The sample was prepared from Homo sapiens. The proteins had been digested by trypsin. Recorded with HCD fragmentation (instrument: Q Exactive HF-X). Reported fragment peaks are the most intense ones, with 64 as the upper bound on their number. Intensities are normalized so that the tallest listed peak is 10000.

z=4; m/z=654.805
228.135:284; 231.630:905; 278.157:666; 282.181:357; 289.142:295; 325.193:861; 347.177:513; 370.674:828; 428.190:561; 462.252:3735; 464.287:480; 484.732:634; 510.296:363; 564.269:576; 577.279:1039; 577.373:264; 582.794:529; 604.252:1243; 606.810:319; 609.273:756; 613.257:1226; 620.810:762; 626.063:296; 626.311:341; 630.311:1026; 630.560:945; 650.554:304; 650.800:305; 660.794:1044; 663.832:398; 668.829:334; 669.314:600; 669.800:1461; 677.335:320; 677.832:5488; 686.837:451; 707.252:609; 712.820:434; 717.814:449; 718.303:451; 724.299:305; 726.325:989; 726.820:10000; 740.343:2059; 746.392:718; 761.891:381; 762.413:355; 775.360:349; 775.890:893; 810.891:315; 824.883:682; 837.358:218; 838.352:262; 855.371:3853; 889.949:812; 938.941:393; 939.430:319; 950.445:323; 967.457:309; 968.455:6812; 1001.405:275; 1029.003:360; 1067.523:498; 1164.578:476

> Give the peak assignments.
228.135 is internal-LN, 231.630 is y4^2, 278.157 is b2, 289.142 is y5^2, 325.193 is y3, 347.177 is b3-H3PO4, 370.674 is y6^2, 428.190 is y7^2, 462.252 is y4, 484.732 is y8^2, 564.269 is b10-H3PO4^2, 577.279 is y5, 582.794 is y10^2, 604.252 is b10-H2O^2, 609.273 is b5-H3PO4, 613.257 is b10^2, 620.810 is b11-H3PO4^2, 630.311 is parent-H3PO4^4, 630.560 is parent-H3PO4^4 isotope, 650.554 is parent-NH3^4, 650.800 is parent-NH3^4 isotope, 660.794 is b11-H2O^2, 669.800 is b11^2, 677.832 is b12-H3PO4^2, 707.252 is b5, 717.814 is b12-H2O^2, 718.303 is b12-NH3^2, 724.299 is b6-H3PO4, 726.820 is b12^2, 740.343 is y6, 775.890 is b14-H3PO4^2, 824.883 is b14^2, 837.358 is y7-H2O, 838.352 is y7-NH3, 855.371 is y7, 889.949 is b16-H3PO4^2, 938.941 is b16^2, 950.445 is y8-H2O, 968.455 is y8, 1029.003 is b18-H3PO4^2, 1067.523 is y9, 1164.578 is y10

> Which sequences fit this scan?
R(+6)DS(ph)FDDR(+6)GPSLNPVLDYDHGSR(+6) - firm, 99%